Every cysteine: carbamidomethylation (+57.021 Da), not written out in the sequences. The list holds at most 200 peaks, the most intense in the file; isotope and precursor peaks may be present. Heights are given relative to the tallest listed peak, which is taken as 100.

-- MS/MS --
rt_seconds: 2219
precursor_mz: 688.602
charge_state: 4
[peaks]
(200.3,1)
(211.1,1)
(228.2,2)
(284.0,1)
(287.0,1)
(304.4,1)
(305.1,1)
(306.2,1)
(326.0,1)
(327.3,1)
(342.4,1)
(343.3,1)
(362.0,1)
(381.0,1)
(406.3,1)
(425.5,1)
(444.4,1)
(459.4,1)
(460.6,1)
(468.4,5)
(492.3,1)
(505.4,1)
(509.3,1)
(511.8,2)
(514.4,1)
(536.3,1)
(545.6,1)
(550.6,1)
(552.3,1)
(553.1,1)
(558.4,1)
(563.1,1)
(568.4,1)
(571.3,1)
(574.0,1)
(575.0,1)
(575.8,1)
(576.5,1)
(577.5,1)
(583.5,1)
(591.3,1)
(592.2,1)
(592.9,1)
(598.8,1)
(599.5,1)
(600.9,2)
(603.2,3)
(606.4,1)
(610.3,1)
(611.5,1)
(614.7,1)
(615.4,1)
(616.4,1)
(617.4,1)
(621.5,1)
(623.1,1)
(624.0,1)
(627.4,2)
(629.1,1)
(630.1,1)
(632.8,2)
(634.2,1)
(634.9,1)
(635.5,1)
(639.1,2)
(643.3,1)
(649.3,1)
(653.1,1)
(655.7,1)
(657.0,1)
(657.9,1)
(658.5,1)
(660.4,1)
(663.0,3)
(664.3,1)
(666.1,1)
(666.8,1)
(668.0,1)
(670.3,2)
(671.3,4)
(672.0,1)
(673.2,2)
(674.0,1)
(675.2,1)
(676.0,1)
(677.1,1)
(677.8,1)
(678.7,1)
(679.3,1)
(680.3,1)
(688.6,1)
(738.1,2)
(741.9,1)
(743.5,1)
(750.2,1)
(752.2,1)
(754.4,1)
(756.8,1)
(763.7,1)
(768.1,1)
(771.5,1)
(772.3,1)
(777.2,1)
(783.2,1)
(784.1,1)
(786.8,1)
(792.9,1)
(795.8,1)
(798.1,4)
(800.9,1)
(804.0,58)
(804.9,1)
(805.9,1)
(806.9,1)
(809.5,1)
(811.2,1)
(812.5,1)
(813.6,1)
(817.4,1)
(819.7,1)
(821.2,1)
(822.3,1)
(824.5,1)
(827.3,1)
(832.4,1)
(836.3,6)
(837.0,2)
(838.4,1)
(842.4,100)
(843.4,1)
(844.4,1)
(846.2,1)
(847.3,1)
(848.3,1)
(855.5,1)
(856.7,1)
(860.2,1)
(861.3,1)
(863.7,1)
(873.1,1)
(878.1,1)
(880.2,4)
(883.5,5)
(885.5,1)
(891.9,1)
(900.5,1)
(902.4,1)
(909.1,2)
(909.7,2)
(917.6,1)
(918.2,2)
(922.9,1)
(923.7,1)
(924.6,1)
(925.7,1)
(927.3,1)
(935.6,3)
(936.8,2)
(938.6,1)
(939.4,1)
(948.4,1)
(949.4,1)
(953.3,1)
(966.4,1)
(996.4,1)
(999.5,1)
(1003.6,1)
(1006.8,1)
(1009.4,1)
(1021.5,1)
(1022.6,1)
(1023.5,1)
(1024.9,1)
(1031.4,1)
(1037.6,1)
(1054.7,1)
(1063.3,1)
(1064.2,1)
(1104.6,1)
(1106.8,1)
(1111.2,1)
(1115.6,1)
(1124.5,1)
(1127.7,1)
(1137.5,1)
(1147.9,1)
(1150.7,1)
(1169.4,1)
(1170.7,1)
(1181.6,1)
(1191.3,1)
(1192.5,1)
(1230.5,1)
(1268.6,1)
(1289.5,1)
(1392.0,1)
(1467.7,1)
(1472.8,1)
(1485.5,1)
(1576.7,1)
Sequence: NLDPSVDDEKLKEVFSPFGEVTSAK
Estimated confidence: probable, 90%
Mods: none
Cleavages seen: 4 of 24
Taxon: Trypanosoma brucei
Precursor neutral mass: 2750.379 Da
Annotation:
ion	m/z
y(9)	935.6
y(9)^2	468.4
y(18)^3	671.3
y(22)^3	804.0
y(23)^3	842.4
b(2)	228.2
b(16)^2	909.1
y(7)-H2O	673.2
y(7)-H2O iso1	674.0
y(9) iso1	936.8

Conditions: The analysed material came from Trypanosoma brucei. Conditions of this sample: material: cell lysate; treatment: affinity pull-down with TbUMSBP2 bait; extract: high-salt eluate, SDS-PAGE gel band, tryptic digest. The peptides come from proteins digested with trypsin. Data were collected with CID fragmentation on LTQ Orbitrap. Fragment m/z values are accurate only to about 0.5.